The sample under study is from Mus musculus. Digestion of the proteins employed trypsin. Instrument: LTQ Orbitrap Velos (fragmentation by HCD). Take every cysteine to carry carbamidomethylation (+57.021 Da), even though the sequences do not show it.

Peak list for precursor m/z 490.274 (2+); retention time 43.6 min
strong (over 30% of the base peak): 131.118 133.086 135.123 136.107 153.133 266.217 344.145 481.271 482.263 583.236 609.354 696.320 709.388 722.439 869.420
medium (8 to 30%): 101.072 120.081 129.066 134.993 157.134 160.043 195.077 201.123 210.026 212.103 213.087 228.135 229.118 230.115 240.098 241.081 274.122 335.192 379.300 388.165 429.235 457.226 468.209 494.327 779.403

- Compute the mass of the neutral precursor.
  Applying (m/z − 1.00728) × 2 yields 978.533 Da.

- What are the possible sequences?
  QELDDILK[+6.0201] - 0.99

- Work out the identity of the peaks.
  153.133 y1, 266.217 y2, 379.300 y3, 494.327 y4, 609.354 y5, 722.439 y6, 135.123 y1-H2O, 136.107 y1-NH3, 240.098 b2-H2O, 241.081 b2-NH3, 468.209 b4-H2O, 583.236 b5-H2O, 696.320 b6-H2O, 101.072 a1, 230.115 a2, 481.271 parent-H2O++, 201.123 internal LD-CO, 229.118 internal LD, 344.145 internal LDD, 457.226 internal LDDI

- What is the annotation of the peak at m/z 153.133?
  The peak at m/z 153.133 is the ion y1, which here means the last residue (K), charge 1+.